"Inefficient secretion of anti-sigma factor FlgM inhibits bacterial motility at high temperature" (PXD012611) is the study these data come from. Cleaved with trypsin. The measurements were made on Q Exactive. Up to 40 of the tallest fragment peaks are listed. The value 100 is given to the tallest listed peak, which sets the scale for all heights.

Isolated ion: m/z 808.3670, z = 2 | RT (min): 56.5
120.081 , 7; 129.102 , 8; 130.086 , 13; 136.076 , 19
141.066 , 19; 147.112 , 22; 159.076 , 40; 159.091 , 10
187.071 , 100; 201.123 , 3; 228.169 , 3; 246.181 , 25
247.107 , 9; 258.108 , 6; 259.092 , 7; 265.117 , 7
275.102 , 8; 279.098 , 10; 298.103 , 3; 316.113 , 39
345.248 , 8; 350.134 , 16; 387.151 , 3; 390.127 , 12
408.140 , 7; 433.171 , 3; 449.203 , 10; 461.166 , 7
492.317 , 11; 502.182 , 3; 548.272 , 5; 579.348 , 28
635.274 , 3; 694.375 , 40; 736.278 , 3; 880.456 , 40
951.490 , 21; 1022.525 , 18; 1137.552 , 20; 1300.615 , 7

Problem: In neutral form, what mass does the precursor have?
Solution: Subtract 1.00728 from the m/z and multiply the result by 2: 1614.719 Da.

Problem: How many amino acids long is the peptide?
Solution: Its length is 14 residues.

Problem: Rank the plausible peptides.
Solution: {"GEEYDAAWN[Deamidated]SFVVK": 0.99}

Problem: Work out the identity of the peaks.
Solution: 187.07 b2 | 159.08 a2 | 694.38 y6 | 880.46 y7 | 316.11 b3 | 579.35 y5 | 246.18 y2 | 147.11 y1 | 951.49 y8 | 1137.55 y10 | 136.08 immonium Y | 1022.53 y9 | 350.13 int YDA | 130.09 y1-NH3 | 390.13 int EYD-H2O | 492.32 y4 | 449.20 int N[Deamidated]SFV | 159.09 immonium W | 279.10 int YD | 129.10 y1-H2O | 345.25 y3 | 461.17 b4-H2O | 259.09 int EE | 120.08 immonium F | 1300.62 y11 | 408.14 int EYD | 258.11 int DAA | 298.10 b3-H2O | 736.28 b7 | 228.17 y2-H2O